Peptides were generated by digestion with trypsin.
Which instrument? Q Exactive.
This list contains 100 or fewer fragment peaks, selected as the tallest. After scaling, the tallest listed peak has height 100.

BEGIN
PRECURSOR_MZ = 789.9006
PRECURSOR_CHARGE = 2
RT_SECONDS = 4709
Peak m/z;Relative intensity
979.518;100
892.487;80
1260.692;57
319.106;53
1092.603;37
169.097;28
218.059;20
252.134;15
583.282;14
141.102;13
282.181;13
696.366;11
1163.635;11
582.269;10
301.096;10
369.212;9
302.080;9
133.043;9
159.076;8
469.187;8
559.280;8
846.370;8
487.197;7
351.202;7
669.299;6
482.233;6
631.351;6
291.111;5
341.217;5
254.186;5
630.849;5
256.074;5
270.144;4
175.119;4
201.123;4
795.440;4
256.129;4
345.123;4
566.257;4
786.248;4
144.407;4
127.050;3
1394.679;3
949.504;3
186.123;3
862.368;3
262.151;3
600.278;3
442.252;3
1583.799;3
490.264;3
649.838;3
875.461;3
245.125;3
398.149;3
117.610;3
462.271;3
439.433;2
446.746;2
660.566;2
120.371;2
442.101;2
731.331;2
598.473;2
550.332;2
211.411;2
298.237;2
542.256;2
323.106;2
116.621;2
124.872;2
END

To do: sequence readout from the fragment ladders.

Given a precursor m/z of 789.9006 and a charge of 2+, the neutral mass equals 1577.787 Da.

y ladder from the C-terminus, baseline water + proton = 19.018:
y1 175.119: +156.101 = R
y2 262.151: +87.032 = S
y4 482.233: +220.082 = a gap that could be G + Y
y5 583.282: +101.049 = T
y6 696.366: +113.084 = L/I
y7 795.440: +99.074 = V
y8 892.487: +97.047 = P
y9 979.518: +87.031 = S
y10 1092.603: +113.085 = L/I
y11 1163.635: +71.032 = A
y12 1260.692: +97.057 = P
Remaining mass between the last y ion and MH+: 318.10 = unidentified residues

The b ladder begins at 1.007 (a proton) and is read from the N-terminus:
b2 218.059: +217.052 = a gap that could be C(+57.02) + G
b3 319.106: +101.047 = T
b5 487.197: +168.091 = a gap that could be A + P
b6 600.278: +113.081 = L/I

The steps fix {217.052}TPALSPVLT{220.082}SR, where a mass stands for residues that they leave open. Read L as L or I.

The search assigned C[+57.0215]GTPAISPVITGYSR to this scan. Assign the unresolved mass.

The gap of 217.052 is C[+57.0215]G, calculated 217.052.
The gap of 220.082 is GY, calculated 220.085.
Total: 1577.787 Da calculated, 1577.787 Da from the precursor.

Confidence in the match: 99%
Annotation: 133.043 -> a1 | 141.102 -> internal PA-CO | 159.076 -> internal GT | 169.097 -> internal PA | 175.119 -> y1 | 201.123 -> internal IS | 218.059 -> b2 | 245.125 -> y2-NH3 | 252.134 -> internal TPA-H2O | 256.129 -> internal GTP | 262.151 -> y2 | 270.144 -> internal TPA | 282.181 -> internal PAI | 291.111 -> a3 | 301.096 -> b3-H2O | 319.106 -> b3 | 369.212 -> internal PAIS | 398.149 -> b4-H2O | 446.746 -> y8²⁺ | 469.187 -> b5-H2O | 482.233 -> y4 | 487.197 -> b5 | 490.264 -> y9²⁺ | 566.257 -> y5-NH3 | 582.269 -> b6-H2O | 583.282 -> y5 | 600.278 -> b6 | 630.849 -> y12²⁺ | 631.351 -> y12²⁺ M+1 | 669.299 -> b7-H2O | 696.366 -> y6 | 795.440 -> y7 | 875.461 -> y8-NH3 | 892.487 -> y8 | 979.518 -> y9 | 1092.603 -> y10 | 1163.635 -> y11 | 1260.692 -> y12